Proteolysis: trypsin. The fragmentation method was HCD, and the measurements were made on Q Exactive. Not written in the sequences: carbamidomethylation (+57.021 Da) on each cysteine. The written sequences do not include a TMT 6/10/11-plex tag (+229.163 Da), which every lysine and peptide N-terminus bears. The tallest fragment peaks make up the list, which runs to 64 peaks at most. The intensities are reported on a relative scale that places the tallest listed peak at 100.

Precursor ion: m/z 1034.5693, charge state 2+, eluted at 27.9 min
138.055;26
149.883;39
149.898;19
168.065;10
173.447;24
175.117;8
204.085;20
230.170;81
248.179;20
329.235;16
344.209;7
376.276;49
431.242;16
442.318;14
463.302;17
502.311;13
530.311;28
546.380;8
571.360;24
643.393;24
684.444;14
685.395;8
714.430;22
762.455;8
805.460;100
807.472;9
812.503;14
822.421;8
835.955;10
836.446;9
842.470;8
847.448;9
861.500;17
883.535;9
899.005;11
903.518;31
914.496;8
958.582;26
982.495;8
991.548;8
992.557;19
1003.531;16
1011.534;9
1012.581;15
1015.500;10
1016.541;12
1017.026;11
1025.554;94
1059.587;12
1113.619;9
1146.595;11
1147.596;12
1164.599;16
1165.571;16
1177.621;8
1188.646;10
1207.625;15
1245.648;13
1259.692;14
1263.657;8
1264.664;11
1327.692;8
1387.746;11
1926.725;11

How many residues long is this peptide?
The peptide is 16 residues long.

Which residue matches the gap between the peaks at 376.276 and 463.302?
Peak-to-peak difference 87.026; matches serine (S), residue mass 87.032.

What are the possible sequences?
  NSVLAFSESVPGTSSK (prob. 99%)

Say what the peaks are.
805.460	y6
1025.554	prec-H2O²⁺
230.170	tag ion
376.276	y1
530.311	b3
643.393	b4
714.430	b5
861.500	b6
463.302	y2
1164.599	b9
431.242	b2
1207.625	y10
1245.648	b10-H2O
502.311	a3
1147.596	b9-NH3
1264.664	b10 M+1
1146.595	b9-H2O
991.548	y8
1263.657	b10
344.209	b1

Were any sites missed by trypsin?
No site was missed.

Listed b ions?
b1, b2, b3, b4, b5, b6, b9 and b10.

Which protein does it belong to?
Hypersensitive-induced response protein 2 (HIR2, Q9CAR7), residues 216 to 231.

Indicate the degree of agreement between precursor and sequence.
theoretical_mz=1034.5700; error=-0.6 ppm.